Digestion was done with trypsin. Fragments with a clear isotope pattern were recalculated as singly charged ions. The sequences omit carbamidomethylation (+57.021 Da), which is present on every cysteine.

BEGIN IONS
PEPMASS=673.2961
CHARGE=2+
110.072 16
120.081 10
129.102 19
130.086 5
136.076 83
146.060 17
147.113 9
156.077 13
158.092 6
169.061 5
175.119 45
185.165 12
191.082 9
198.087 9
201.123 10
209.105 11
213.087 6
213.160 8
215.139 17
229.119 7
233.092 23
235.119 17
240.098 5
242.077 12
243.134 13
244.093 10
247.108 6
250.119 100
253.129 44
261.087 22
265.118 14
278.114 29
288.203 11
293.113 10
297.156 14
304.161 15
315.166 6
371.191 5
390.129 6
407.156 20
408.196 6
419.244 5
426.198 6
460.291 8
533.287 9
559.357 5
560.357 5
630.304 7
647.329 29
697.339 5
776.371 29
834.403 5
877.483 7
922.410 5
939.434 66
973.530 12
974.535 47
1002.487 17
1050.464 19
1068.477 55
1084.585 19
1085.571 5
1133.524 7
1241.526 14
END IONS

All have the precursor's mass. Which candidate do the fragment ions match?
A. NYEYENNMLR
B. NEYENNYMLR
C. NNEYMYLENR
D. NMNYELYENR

Option: A; peptide: NYEYENNMLR. Series b and y, matched ions: 10 for A, 6 for B, 1 for C and 1 for D.

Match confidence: 99%
Annotated peaks:
| m/z | ion |
|---|---|
| 136.076 | imm(Y) |
| 158.092 | y1-NH3 |
| 175.119 | y1 |
| 244.093 | internal-EN |
| 250.119 | a2 |
| 261.087 | b2-NH3 |
| 265.118 | internal-YE-CO |
| 278.114 | b2 |
| 288.203 | y2 |
| 293.113 | internal-YE |
| 390.129 | b3-NH3 |
| 407.156 | b3 |
| 419.244 | y3 |
| 533.287 | y4 |
| 630.304 | y5-NH3 |
| 647.329 | y5 |
| 776.371 | y6 |
| 922.410 | y7-NH3 |
| 939.434 | y7 |
| 1050.464 | y8-H2O |
| 1068.477 | y8 |